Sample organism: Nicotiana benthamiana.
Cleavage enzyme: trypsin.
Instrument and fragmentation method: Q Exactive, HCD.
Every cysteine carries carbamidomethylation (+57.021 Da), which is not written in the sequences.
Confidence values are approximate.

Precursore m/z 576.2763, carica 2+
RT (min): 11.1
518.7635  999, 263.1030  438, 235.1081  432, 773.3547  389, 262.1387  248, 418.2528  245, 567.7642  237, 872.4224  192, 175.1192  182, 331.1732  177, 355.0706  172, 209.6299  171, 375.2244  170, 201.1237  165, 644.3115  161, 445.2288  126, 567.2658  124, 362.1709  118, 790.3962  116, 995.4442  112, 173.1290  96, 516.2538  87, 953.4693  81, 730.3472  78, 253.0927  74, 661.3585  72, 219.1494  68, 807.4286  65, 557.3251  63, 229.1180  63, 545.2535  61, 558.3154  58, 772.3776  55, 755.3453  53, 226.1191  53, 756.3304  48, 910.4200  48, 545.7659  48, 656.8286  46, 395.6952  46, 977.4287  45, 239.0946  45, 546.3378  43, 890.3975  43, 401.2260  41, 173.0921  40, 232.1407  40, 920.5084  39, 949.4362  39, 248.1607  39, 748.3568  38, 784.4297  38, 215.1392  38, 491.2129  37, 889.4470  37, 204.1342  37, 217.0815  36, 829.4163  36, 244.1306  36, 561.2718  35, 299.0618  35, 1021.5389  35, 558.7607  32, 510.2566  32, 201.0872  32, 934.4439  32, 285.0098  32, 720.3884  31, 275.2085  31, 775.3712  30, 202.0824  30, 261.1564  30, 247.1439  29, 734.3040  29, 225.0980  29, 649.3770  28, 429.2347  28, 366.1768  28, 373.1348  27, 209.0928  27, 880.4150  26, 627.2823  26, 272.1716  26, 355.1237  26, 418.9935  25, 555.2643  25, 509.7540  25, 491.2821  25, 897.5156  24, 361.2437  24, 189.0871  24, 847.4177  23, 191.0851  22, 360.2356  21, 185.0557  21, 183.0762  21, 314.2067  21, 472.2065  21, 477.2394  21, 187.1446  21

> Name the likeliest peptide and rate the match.
DFVEQDRSR (near certain, 99%)

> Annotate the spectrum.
[(518.7635, "y8++"), (263.1030, "b2"), (235.1081, "a2"), (773.3547, "y6-NH3"), (418.2528, "y3"), (567.7642, "precursor-NH3++"), (872.4224, "y7-NH3"), (175.1192, "y1"), (331.1732, "y5++"), (201.1237, "VE-CO internal"), (644.3115, "y5-NH3"), (445.2288, "y7++"), (567.2658, "precursor-H2O++"), (362.1709, "b3"), (516.2538, "y4-NH3"), (219.1494, "FV-CO internal"), (229.1180, "VE internal"), (772.3776, "y6-H2O"), (395.6952, "y6++"), (977.4287, "b8"), (890.3975, "b7"), (401.2260, "y3-NH3"), (949.4362, "a8"), (491.2129, "b4"), (889.4470, "y7"), (510.2566, "y8-NH3++"), (247.1439, "FV internal"), (734.3040, "b6"), (373.1348, "EQD internal"), (355.1237, "EQD-H2O internal"), (509.7540, "y8-H2O++"), (472.2065, "VEQD internal")]

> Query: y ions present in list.
y1, y3, y5, y6, y7 and y8.

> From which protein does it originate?
Ribulose bisphosphate carboxylase large chain (rbcL, Q3C1J4, Nicotiana sylvestris), residues 352 to 360 (shared; other genes: 1).

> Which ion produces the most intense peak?
The annotation at m/z 518.7635 is y8++, which stands for the last 8 residues (FVEQDRSR), charge 2+.

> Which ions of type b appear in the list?
b2, b3, b4, b6, b7 and b8.